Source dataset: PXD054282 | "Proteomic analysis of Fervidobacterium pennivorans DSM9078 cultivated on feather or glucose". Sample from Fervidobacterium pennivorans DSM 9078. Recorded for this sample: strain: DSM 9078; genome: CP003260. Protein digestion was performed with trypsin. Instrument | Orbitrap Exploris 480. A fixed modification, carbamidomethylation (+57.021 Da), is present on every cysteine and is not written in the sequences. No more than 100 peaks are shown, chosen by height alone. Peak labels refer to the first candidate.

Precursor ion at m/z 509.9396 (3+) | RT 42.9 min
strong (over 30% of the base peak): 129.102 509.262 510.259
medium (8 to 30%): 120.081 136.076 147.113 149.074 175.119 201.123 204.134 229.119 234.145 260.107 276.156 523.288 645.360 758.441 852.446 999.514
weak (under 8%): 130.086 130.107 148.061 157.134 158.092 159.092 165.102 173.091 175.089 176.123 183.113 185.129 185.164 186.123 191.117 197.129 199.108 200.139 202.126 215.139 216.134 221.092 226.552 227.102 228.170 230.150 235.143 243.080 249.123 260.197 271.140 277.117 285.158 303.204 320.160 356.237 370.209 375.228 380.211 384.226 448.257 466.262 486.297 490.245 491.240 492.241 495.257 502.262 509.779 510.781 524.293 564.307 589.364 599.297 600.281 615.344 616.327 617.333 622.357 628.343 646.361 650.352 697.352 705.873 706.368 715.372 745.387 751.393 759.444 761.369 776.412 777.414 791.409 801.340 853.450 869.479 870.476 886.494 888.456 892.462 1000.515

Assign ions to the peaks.
147.113 y1 +K
204.134 y2 +G
303.204 y3 +V
466.262 y4 +Y
523.288 y5 +G
622.357 y6 +V
751.393 y7 +E
852.446 y8 +T
999.514 y9 +F
564.307 y10++ +K
650.352 y12++ +AT
229.119 b2 +VE
129.102 y1-H2O
130.086 y1-NH3
186.123 y2-H2O
448.257 y4-H2O
705.873 y13-H2O++
706.368 y13-NH3++
380.211 b7-H2O++
888.456 b8-H2O
201.123 a2
320.160 int. VGY
120.081 imm(F)
136.076 imm(Y)
130.107 y1-H2O isotope
202.126 a2 isotope
524.293 y5 isotope
853.450 y8 isotope
1000.515 y9 isotope

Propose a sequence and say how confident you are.
VEATKFTEVGYVGK
Conf.: firm, 99%
Runners-up: none

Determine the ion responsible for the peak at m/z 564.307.
m/z 564.307 is identified as y10++, representing the last 10 residues (KFTEVGYVGK), charge 2+.